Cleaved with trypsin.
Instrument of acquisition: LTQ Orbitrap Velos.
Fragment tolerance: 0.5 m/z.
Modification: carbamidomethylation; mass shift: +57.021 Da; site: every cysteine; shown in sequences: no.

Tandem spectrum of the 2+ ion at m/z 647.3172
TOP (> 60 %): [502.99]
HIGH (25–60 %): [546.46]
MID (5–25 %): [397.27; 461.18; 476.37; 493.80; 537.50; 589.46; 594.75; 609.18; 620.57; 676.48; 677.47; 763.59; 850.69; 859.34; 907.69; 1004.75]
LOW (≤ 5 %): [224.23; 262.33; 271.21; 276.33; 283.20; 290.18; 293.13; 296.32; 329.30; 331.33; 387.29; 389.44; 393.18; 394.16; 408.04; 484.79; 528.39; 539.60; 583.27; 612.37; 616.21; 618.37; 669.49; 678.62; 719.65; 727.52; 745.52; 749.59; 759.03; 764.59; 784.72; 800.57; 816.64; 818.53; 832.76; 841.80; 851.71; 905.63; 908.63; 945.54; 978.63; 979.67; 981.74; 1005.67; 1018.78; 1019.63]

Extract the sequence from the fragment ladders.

With m/z 647.3172 and charge 2+, the precursor has a neutral mass of 1292.620 Da.

y series (read from the C-terminus; start 19.018, water plus a proton):
y2 276.33: +257.31 = a gap, perhaps A + W, or C(+57.02) + P, or E + K/Q, or R + T
y3 389.44: +113.11 = L/I
y4 476.37: +86.93 = S
y5 589.46: +113.09 = L/I
y6 676.48: +87.02 = S
y7 763.59: +87.11 = S
y8 850.69: +87.10 = S
y9 907.69: +57.00 = G
y10 1004.75: +97.06 = P
Difference between MH+ and the last y ion: 288.88 = a gap, perhaps C(+57.02) + E

Reading from the N-terminal end, the b series starts at a proton (1.007):
b ion 290.18: +289.17 = a gap, perhaps C(+57.02) + E
b ion 387.29: +97.11 = P
b ion 618.37: +231.08 = a gap, perhaps A + C(+57.02)
b ion 818.53: +200.16 = a gap, perhaps A + E, or L/I + S, or T + V
b ion 905.63: +87.10 = S
Remaining mass between the last b ion and MH+ - H2O: 369.99 = unidentified residues

What the steps support is <gap 289.17>PGSSSLSL<gap 257.31>; they leave the rest open. Any L could be I.

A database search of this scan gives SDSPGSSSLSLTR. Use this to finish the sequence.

SDS accounts for the 289.17 gap (calc. 289.091).
TR accounts for the 257.31 gap (calc. 257.149).
Whole peptide: calculated 1292.621 Da, measured 1292.620.

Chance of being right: 0.99
Marked peaks: 502.99 y(10)^2, 546.46 y(11)^2, 763.59 y(7), 537.50 y(11)-H2O^2, 850.69 y(8), 1004.75 y(10), 907.69 y(9), 676.48 y(6), 476.37 y(4), 589.46 y(5), 618.37 b(7), 764.59 y(7) isotope, 276.33 y(2), 389.44 y(3), 387.29 b(4), 818.53 b(9), 1005.67 y(10) isotope, 851.71 y(8) isotope, 905.63 b(10), 800.57 b(9)-H2O, 290.18 b(3), 908.63 y(9) isotope, 745.52 y(7)-H2O, 262.33 a(3)